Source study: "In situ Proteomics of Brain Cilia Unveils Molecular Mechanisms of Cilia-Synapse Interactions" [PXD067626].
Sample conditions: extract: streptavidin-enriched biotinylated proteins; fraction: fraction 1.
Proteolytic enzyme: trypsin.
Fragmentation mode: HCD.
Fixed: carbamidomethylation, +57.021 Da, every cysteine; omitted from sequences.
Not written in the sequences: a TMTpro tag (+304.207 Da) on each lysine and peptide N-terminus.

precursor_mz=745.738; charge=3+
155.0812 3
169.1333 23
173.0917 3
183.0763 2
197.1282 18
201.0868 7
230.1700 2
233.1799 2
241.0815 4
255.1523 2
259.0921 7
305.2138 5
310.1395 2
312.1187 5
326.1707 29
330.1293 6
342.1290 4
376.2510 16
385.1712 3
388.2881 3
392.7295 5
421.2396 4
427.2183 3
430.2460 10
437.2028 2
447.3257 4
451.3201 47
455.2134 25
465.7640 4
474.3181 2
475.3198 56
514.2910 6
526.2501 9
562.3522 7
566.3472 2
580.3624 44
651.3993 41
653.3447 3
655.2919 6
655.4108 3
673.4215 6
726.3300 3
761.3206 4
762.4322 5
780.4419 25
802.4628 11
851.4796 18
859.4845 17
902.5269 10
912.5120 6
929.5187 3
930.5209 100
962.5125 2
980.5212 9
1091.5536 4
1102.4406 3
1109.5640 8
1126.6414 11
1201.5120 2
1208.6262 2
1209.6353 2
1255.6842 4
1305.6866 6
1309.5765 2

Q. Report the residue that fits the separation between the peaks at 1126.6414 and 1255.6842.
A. A difference of 129.0428 is observed; it matches glutamate (E), residue mass 129.0426.

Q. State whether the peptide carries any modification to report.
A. None.

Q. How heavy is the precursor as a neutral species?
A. Using (m/z − 1.00728) × 3, the mass is 2234.192 Da.

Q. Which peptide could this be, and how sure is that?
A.
* AVPTEGAPVEEAEAEK (confidence 0.99)

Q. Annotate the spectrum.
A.
451.3201 y1
580.3624 y2
651.3993 y3
780.4419 y4
851.4796 y5
980.5212 y6
1109.5640 y7
1208.6262 y8
1305.6866 y9
653.3447 y9(2+)
376.2510 b1
475.3198 b2
673.4215 b4
802.4628 b5
859.4845 b6
930.5209 b7
1126.6414 b9
1255.6842 b10
562.3522 y2-H2O
762.4322 y4-H2O
962.5125 y6-H2O
1091.5536 y7-H2O
655.4108 b4-H2O
912.5120 b7-H2O
447.3257 a2
902.5269 a7
169.1333 int(VP-CO)
173.0917 int(EA-CO)
183.0763 int(EA-H2O)
197.1282 int(VP)
201.0868 int(EA)
241.0815 int(EE-H2O)
259.0921 int(EE)
312.1187 int(EEA-H2O)
326.1707 int(PVE)
330.1293 int(EEA)
385.1712 int(PTEG)
427.2183 int(VPTE)
455.2134 int(PVEE)
526.2501 int(PVEEA)
655.2919 int(PVEEAE)
305.2138 intact tag
1209.6353 y8 iso1